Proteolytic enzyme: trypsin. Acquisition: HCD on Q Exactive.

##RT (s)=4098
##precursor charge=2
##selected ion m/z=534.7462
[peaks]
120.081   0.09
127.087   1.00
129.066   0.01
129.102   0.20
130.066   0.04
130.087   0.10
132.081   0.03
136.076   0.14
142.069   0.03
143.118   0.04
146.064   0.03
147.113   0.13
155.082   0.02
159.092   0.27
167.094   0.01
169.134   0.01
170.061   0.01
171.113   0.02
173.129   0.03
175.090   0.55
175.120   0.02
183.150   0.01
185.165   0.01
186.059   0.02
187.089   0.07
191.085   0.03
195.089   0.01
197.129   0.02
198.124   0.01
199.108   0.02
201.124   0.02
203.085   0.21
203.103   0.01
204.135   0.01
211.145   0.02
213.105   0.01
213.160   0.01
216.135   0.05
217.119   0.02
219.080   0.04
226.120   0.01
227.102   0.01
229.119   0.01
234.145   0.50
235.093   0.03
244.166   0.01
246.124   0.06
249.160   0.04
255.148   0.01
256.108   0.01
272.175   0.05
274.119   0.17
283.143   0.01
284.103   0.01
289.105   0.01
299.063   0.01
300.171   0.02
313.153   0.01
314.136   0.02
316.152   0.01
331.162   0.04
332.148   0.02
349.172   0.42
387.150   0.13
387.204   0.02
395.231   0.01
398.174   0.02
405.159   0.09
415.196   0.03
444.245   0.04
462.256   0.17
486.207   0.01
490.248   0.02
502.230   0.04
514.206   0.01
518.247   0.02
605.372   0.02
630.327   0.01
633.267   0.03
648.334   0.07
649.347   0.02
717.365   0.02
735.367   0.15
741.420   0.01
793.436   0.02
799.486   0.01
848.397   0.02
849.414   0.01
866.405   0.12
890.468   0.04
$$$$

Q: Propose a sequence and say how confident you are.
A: AMMSWIN[+0.9840]SK - confident, 99%

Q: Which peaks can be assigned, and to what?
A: 129.102: y1-H2O+, 130.087: y1-NH3+, 147.113: y1+, 159.092: imm W, 175.090: a2+, 191.085: internal MS-CO, 201.124: internal IN[+0.9840]-CO, 203.085: b2+, 216.135: y2-H2O+, 217.119: y2-NH3+, 219.080: internal MS, 229.119: internal IN[+0.9840], 234.145: y2+, 246.124: internal SW-CO, 256.108: internal SW-H2O, 272.175: internal WI-CO, 274.119: internal SW, 300.171: internal WI, 316.152: internal IN[+0.9840]S, 331.162: y3-H2O+, 332.148: y3-NH3+, 349.172: y3+, 387.150: internal MSW-H2O, 387.204: internal SWI, 405.159: internal MSW, 415.196: internal WIN[+0.9840], 444.245: y4-H2O+, 462.256: y4+, 502.230: internal SWIN[+0.9840], 630.327: y5-H2O+, 648.334: y5+, 735.367: y6+, 848.397: y7-H2O+, 866.405: y7+

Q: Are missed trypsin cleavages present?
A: None.

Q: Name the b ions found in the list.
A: b2.